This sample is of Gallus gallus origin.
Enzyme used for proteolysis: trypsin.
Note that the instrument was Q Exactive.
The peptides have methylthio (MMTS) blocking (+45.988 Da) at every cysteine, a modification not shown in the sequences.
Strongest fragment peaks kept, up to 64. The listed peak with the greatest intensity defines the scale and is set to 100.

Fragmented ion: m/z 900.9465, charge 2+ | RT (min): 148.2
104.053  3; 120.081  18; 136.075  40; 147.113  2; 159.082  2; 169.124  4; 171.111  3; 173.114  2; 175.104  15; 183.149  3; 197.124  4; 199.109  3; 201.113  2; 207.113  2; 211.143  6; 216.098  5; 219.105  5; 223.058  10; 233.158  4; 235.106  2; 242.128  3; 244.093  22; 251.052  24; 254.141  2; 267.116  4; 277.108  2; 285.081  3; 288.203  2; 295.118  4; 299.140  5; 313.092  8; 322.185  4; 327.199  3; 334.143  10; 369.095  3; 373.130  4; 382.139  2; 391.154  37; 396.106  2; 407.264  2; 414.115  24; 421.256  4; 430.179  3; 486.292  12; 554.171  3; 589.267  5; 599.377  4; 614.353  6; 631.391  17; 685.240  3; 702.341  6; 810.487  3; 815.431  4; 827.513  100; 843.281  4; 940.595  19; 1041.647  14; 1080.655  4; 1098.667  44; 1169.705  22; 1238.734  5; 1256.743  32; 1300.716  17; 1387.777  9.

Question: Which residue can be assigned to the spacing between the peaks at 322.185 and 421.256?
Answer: The spacing of 99.071 matches valine (V), whose residue mass is 99.068.

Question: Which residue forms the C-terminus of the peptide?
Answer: R = arginine.

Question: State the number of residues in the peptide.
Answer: 16 amino acid residues.

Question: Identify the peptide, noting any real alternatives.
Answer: TCYMSAGTIPVPIVFR
Confidence: 99%

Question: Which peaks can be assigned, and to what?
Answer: y2+ 322.185, y3+ 421.256, y5+ 631.391, y7+ 827.513, y8+ 940.595, y9+ 1041.647, y10+ 1098.667, y11+ 1169.705, y12+ 1256.743, y13+ 1387.777, b2+ 251.052, b3+ 414.115, y7-NH3+ 810.487, y10-H2O+ 1080.655, y12-H2O+ 1238.734, b3-H2O+ 396.106, b8-H2O+ 843.281, a2+ 223.058, internal IP-CO 183.149, internal IP 211.143, internal SAG 216.098, internal IPVP 407.264, Imm-M 104.053, Imm-F 120.081, Imm-Y 136.075

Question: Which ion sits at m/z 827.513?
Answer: At m/z 827.513 the ion is y7+, which denotes the last 7 residues (PVPIVFR), charge 1+.